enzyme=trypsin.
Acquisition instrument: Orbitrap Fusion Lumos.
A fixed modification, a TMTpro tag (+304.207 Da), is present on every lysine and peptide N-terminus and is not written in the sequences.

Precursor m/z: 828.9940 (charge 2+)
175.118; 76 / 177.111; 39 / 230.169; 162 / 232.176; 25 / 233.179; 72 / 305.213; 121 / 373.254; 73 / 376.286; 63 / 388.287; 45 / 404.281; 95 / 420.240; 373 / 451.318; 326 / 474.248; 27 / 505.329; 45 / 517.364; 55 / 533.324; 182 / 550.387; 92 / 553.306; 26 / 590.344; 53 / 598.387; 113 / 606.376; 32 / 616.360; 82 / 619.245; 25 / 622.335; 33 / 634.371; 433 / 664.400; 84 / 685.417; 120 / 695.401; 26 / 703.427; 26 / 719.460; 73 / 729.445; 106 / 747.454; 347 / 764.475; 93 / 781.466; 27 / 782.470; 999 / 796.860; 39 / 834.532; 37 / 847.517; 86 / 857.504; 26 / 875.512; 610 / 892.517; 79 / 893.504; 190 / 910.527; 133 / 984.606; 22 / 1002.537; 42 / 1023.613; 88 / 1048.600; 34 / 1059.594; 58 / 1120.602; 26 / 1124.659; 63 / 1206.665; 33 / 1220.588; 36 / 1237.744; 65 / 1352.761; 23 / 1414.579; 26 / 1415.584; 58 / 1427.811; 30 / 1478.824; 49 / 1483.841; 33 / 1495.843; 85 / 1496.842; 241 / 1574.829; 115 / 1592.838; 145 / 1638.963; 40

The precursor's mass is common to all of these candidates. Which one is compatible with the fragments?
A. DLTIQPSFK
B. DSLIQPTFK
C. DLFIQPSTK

Choice A (DLTIQPSFK).

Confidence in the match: confident, 99%
Marked peaks: {"305.213": "intact tag", "420.240": "b1+", "451.318": "y1+", "505.329": "a2+", "533.324": "b2+", "598.387": "y2+", "606.376": "a3+", "616.360": "b3-H2O+", "634.371": "b3+", "685.417": "y3+", "719.460": "a4+", "729.445": "b4-H2O+", "747.454": "b4+", "782.470": "y4+", "847.517": "a5+", "857.504": "b5-H2O+", "875.512": "b5+", "892.517": "y5-H2O+", "893.504": "y5-NH3+", "910.527": "y5+", "1023.613": "y6+", "1059.594": "b7+", "1124.659": "y7+", "1206.665": "b8+", "1237.744": "y8+"}